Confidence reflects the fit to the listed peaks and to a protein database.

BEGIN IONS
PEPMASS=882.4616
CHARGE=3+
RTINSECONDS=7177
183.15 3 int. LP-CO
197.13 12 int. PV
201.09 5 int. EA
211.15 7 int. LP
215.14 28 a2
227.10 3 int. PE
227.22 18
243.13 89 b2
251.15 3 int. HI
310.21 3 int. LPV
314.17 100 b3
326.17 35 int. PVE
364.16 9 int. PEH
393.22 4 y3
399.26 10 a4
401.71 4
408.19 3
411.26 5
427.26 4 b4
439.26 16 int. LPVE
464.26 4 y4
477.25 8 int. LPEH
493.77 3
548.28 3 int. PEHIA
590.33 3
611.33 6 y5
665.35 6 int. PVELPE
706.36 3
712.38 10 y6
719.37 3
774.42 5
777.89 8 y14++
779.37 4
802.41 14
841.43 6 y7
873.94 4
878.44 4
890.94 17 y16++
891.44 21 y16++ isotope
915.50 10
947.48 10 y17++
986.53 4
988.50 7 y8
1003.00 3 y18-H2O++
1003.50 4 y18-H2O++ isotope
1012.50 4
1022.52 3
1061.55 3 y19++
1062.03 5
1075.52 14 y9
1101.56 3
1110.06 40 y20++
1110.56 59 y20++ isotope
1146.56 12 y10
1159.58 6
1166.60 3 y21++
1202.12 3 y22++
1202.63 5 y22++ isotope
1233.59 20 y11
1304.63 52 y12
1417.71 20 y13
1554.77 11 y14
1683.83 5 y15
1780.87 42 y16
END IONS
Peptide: IEALPVELPEHIASASFETFAFAR
Conf.: almost certain
Mods: none
Calculated mass: 2644.3537 Da
Precursor mass error: +3.5 ppm
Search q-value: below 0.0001
Species: Danio rerio
Order not shown by the fragments: I1-E2, V6-E7, F22-R24

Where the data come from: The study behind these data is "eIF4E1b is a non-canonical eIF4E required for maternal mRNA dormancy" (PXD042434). Material from Danio rerio was analysed. Digested with trypsin. Fragmentation = HCD.